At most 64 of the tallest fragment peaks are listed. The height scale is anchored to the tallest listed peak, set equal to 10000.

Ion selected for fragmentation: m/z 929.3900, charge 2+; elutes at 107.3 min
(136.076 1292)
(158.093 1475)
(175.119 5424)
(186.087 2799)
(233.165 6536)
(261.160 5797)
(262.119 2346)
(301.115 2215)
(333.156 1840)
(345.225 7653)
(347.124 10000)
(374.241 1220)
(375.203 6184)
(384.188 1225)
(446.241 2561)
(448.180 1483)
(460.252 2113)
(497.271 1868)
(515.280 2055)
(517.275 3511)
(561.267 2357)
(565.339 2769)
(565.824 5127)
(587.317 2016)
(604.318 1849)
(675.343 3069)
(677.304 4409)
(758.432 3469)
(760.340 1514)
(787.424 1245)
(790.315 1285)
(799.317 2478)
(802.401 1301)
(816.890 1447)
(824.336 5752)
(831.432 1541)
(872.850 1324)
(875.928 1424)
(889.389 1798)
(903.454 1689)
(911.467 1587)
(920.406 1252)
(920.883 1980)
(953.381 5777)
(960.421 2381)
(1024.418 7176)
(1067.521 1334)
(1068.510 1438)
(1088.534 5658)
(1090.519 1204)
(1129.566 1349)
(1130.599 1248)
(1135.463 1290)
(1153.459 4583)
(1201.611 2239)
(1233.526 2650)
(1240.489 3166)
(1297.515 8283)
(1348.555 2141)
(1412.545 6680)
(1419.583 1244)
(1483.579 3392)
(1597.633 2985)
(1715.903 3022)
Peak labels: y12+ = 1297.515; y3+ = 345.225; y9+ = 1024.418; y13+ = 1412.545; a2+ = 233.165; b3+ = 375.203; b2+ = 261.160; y8+ = 953.381; y7+ = 824.336; y1+ = 175.119; y10+ = 1153.459; y6+ = 677.304; y5+ = 517.275; y14+ = 1483.579; y11+ = 1240.489; y15+ = 1597.633; internal-NA = 186.087; b4+ = 446.241; y15++ = 799.317; y9-CH4SO+ = 960.421; b5+ = 561.267; internal-FN = 262.119; internal-NAD = 301.115; y4+ = 460.252; prec-NH3++ = 920.883; internal-FNA = 333.156; y8-CH4SO+ = 889.389; y7-CH4SO+ = 760.340; internal-FNAD = 448.180; y1-NH3+ = 158.093; y16++ = 872.850; y15-H2O++ = 790.315; y14-CH4SO+ = 1419.583
Best hit: IFNADGSEAEM[Oxidation]C[Carbamidomethyl]GN[Deamidated]GIR
Estimated confidence: secure
Not ruled out: nothing close
Molecular formula: C74H116N22O30S2 | Matched intensity: 63% | Cleavages seen: 15 of 16 | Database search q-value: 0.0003

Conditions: Experimental condition: organism: Synechococcus; treatment: cyanophage infection. Enzyme used for proteolysis: trypsin. For these measurements the instrument was Q Exactive and fragmentation was done by HCD.